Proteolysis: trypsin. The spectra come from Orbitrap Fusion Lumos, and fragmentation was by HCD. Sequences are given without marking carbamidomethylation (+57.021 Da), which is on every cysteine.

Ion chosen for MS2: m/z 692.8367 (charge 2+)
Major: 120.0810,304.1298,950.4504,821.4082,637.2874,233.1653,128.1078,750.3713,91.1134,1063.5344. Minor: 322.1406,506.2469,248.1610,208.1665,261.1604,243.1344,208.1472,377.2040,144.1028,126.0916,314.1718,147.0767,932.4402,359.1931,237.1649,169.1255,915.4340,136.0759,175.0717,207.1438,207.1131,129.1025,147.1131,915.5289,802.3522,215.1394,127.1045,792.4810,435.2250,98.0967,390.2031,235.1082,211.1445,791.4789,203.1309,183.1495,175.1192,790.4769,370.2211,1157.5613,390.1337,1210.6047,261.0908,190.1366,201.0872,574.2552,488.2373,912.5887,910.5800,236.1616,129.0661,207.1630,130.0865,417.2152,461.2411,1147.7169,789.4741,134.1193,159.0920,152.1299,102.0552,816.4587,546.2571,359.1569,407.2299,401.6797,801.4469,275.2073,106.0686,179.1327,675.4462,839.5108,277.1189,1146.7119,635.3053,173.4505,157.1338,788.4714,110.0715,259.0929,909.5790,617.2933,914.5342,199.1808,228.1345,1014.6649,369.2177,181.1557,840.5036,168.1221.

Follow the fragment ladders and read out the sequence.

Neutral precursor mass: 1383.659 Da, from m/z 692.8367 at charge 2+.

The y ladder begins at 19.018 (water plus a proton) and is read from the C-terminus:
y1 147.1131: +128.0953 = K
y2 248.1610: +101.0479 = T
y3 377.2040: +129.0430 = E
y4 506.2469: +129.0429 = E
y5 637.2874: +131.0405 = M
y6 750.3713: +113.0839 = L/I
y7 821.4082: +71.0369 = A
y8 950.4504: +129.0422 = E
y9 1063.5344: +113.0840 = L/I
y10 1210.6047: +147.0703 = F
How far from the last y ion to MH+? 174.06 = maybe S + S

Reading the b ions from the N-terminus, with a proton (1.007) as the start:
b2 175.0717: +174.0644 = maybe S + S
b3 322.1406: +147.0689 = F
b4 435.2250: +113.0844 = L/I
b6 635.3053: +200.0803 = possibly A + E

So far the sequence reads [gap 174.0644]FLEALMEETK, with masses in place of the unread parts. Each L may be isoleucine.

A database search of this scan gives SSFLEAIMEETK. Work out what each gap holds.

174.0644: SS, 174.064 by calculation
Peptide mass: 1383.659 Da (calculated).

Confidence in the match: 99%
Fragment annotation: 102.06 immonium E | 120.08 immonium F | 129.10 y1-H2O | 130.09 y1-NH3 | 147.08 a2 | 147.11 y1 | 175.07 b2 | 201.09 internal-EA | 207.11 internal-SF-CO | 215.14 internal-LE-CO | 233.17 internal-FL-CO | 235.11 internal-SF | 243.13 internal-LE | 248.16 y2 | 259.09 internal-EE | 261.09 internal-ME | 261.16 internal-FL | 304.13 b3-H2O | 314.17 internal-LEA | 322.14 b3 | 359.19 y3-H2O | 377.20 y3 | 390.13 internal-MEE | 390.20 internal-FLE | 407.23 a4 | 417.22 b4-H2O | 435.23 b4 | 461.24 internal-FLEA | 488.24 y4-H2O | 506.25 y4 | 546.26 b5-H2O | 617.29 b6-H2O | 635.31 b6 | 637.29 y5 | 750.37 y6 | 821.41 y7 | 932.44 y8-H2O | 950.45 y8 | 1063.53 y9 | 1210.60 y10